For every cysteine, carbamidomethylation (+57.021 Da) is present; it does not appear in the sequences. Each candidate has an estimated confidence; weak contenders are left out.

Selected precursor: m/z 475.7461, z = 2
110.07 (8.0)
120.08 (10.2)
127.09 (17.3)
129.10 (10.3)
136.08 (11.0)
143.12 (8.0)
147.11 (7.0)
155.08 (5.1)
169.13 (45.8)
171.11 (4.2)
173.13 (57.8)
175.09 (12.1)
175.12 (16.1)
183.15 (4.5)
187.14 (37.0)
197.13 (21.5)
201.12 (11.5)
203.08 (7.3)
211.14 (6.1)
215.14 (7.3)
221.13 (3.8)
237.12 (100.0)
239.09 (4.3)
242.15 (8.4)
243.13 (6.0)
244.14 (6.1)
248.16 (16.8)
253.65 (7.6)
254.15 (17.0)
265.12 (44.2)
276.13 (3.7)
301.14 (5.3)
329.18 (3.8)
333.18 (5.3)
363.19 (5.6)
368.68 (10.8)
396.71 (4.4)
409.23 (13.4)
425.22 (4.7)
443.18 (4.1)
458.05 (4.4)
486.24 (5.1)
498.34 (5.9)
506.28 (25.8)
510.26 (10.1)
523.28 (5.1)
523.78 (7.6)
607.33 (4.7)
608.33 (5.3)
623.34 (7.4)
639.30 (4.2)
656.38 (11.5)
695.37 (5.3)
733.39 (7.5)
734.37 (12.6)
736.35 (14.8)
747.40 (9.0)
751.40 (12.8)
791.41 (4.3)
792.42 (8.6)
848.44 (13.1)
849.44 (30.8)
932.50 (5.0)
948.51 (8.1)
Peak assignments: 147.11 [y1 +K]; 639.30 [y5]; 736.35 [y6 +P]; 368.68 [y6++]; 849.44 [y7 +L]; 425.22 [y7++]; 215.14 [b2 +TL]; 129.10 [y1-H2O]; 197.13 [b2-H2O]; 510.26 [b5-H2O]; 187.14 [a2]; 120.08 [imm(F)]
Peptide call: TLPTDEFK 0.95
Modified residues: none; Elemental formula: C43H67N9O15; Mass error: +2.1 ppm; Explained intensity: 21%; Bond coverage: 4 of 7; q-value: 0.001; Taxon: Phaffia rhodozyma
Likely interfering peptide: TYLPVGPSTPPHR (3+, m/z 474.59): 175.12 [y1]; 265.12 [b2]; 409.23 [y3]; 506.28 [y4]; 607.33 [y5]; 791.41 [y7]; 848.44 [y8]

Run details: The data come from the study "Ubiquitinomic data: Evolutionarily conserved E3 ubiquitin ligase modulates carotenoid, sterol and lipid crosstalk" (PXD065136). This one is from Phaffia rhodozyma. Experimental condition: strain: CBS 6938; material: cells; time: 12 h culture; extract: K-ε-GG ubiquitin remnant peptide enrichment. Enzyme used for proteolysis: trypsin. The instrument in this experiment was Q Exactive HF-X; ions were fragmented by HCD.